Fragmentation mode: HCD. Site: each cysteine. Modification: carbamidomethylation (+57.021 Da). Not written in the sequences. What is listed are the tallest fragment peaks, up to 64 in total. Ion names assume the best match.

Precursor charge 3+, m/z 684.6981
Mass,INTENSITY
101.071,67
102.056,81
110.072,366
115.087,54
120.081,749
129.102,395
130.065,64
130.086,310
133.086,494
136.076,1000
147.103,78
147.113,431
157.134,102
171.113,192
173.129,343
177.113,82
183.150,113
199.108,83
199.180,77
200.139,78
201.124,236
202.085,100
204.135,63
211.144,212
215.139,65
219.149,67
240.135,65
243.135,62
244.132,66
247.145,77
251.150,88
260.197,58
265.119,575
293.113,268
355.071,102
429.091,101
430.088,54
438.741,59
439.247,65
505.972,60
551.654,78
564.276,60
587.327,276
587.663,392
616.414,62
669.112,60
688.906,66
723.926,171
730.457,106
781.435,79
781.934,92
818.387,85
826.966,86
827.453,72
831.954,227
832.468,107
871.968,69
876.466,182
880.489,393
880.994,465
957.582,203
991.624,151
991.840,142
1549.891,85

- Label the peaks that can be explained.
  136.076 immonium Y, 120.081 immonium F, 265.119 a2, 880.994 y16²⁺ iso1, 147.113 y1, 129.102 y1-H2O, 880.489 y16²⁺, 587.663 y16³⁺ iso1, 173.129 internal SL-CO, 130.086 y1-NH3, 587.327 y16³⁺, 293.113 b2, 201.124 internal SL, 831.954 y15²⁺, 957.582 y8, 171.113 internal PT-CO, 723.926 y13²⁺, 730.457 y6, 781.934 y14²⁺ iso1, 199.108 internal PT, 102.056 immonium E, 781.435 y14²⁺, 200.139 y3-NH3²⁺, 871.968 y16-NH3²⁺, 616.414 y5, 260.197 y2

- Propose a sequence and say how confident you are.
    YEPTDATGFININSLRLK [near certain]